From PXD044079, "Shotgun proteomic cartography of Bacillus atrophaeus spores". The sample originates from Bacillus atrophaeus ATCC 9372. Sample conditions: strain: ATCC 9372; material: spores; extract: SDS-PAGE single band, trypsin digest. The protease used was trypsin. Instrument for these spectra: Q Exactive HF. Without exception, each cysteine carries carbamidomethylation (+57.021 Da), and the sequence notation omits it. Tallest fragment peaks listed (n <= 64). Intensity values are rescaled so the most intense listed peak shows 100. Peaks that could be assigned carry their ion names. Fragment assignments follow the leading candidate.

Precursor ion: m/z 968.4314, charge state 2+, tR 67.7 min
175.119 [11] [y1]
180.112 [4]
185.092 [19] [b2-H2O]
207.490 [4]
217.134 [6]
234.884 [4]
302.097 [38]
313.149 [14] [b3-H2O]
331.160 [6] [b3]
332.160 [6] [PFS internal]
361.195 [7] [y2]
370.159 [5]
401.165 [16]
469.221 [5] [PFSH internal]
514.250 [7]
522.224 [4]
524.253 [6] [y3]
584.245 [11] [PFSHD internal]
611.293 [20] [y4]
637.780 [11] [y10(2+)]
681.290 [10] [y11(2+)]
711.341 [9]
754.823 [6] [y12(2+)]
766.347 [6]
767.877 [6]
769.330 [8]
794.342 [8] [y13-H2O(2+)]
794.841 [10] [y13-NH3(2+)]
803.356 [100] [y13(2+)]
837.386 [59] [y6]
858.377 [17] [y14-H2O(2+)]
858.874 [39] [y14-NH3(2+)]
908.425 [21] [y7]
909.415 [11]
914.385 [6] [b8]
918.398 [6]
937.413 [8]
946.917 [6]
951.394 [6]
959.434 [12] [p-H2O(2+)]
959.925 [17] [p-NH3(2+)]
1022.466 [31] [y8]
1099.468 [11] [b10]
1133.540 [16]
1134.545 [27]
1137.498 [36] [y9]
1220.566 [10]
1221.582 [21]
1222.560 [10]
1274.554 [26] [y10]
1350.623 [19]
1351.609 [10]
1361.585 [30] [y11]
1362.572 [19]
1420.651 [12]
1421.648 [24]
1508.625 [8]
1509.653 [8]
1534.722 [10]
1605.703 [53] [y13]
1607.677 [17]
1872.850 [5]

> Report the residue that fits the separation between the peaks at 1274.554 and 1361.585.
The separation is 87.031, consistent with serine (S) at residue mass 87.032.

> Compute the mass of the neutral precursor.
1934.848 Da, where the mass equals 2 times (m/z − 1.00728).

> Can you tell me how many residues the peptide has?
16 amino acid residues.

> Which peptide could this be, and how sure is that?
1. TTQPFSHDNAPESYWR (prob. 99%)
Likely co-fragmented peptide: DGEVLAESPVTAKDDMEK (2+, m/z 967.46): b3 302.097, b4 401.165, b5 514.250, y4 522.224, y10 1133.540, y13 1420.651